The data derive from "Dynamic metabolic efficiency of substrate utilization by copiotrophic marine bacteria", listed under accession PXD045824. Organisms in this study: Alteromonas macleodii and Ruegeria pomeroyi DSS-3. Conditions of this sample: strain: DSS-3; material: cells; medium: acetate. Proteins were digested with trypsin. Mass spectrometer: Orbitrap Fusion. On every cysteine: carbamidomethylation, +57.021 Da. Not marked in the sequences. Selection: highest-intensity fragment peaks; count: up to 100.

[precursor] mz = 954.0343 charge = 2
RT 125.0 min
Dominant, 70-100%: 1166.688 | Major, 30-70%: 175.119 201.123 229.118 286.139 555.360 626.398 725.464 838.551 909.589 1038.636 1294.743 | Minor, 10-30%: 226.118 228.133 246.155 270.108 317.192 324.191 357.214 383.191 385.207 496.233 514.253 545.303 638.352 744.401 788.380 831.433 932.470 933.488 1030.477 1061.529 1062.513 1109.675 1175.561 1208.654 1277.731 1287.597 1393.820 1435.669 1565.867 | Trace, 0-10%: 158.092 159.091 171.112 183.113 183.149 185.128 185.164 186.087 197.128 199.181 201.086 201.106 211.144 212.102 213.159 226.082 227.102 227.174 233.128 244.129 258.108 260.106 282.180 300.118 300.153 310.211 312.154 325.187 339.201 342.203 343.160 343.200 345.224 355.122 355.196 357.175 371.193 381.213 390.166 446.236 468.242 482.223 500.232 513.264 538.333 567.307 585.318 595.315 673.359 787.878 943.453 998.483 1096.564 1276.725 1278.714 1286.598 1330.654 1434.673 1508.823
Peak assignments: y1 175.119 | y2 246.155 | y3 345.224 | y5 555.360 | y6 626.398 | y7 725.464 | y8 838.551 | y9 909.589 | y10 1038.636 | y11 1109.675 | y12 1166.688 | y13 1294.743 | y14 1393.820 | y15 1508.823 | y16 1565.867 | b2 229.118 | b3 342.203 | b5 514.253 | b10 998.483 | y1-NH3 158.092 | y5-NH3 538.333 | y13-H2O 1276.725 | y13-NH3 1277.731 | b3-H2O 324.191 | b4-H2O 381.213 | b5-H2O 496.233 | b6-H2O 595.315 | a2 201.123 | internal LG 171.112 | internal PL-CO 183.149 | internal AL 185.128 | internal VL-CO 185.164 | internal QG 186.087 | internal AE 201.086 | internal PL 211.144 | internal VL 213.159 | internal VQ 228.133 | internal GAE 258.108 | internal APL 282.180 | internal LGD 286.139 | internal PLV 310.211 | internal DVQ 343.160 | internal VLGD 385.207
Ranking: {"EVLGDVQGAEALVAPLVAR": "99%"}
Chemical formula: C84H143N23O27; Calculated mass: 1906.0524 Da; Error: +0.9 ppm; Bonds covered: 16 of 18; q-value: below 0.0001; Protein: Adenylate/guanylate cyclase (SPOA0207, Q5LL22); Protein positions: 474-492; Precursor neutral mass: 1906.054 Da; Stretches of unproven order: E1-V2, P15-L16